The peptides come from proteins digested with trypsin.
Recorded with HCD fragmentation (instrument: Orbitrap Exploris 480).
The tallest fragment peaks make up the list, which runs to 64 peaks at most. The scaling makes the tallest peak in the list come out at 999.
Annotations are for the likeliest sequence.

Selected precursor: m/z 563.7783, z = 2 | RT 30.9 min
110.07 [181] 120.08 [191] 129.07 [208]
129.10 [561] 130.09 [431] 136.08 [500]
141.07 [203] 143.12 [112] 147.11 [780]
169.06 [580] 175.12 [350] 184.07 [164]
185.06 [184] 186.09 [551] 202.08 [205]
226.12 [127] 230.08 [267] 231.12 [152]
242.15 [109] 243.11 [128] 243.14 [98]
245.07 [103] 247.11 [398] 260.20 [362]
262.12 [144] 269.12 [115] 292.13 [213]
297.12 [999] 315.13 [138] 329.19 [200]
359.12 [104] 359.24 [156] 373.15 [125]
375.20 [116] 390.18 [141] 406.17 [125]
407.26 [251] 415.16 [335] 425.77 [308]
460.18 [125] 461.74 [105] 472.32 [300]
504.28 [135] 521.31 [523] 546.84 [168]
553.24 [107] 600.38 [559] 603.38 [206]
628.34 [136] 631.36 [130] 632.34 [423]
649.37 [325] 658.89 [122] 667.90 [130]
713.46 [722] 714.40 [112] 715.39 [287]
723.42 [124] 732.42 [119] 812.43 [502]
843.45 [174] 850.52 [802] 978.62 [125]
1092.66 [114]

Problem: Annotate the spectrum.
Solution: y1 at 147.11; y2 at 260.20; y3 at 407.26; y4 at 521.31; y5 at 649.37; y6 at 812.43; b3 at 315.13; y1-H2O at 129.10; y1-NH3 at 130.09; y4-NH3 at 504.28; y5-NH3 at 632.34; b2-H2O at 169.06; b3-H2O at 297.12; b4-H2O at 460.18; internal NFL at 375.20; internal QNF at 390.18; internal YQN at 406.17; internal YQNF at 553.24; imm(F) at 120.08; imm(Y) at 136.08

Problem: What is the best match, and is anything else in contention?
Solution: EGQYQNFLK
How sure: 99%

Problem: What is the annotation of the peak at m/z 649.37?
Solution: m/z 649.37 is due to y5, that is, the last 5 residues (QNFLK), charge 1+.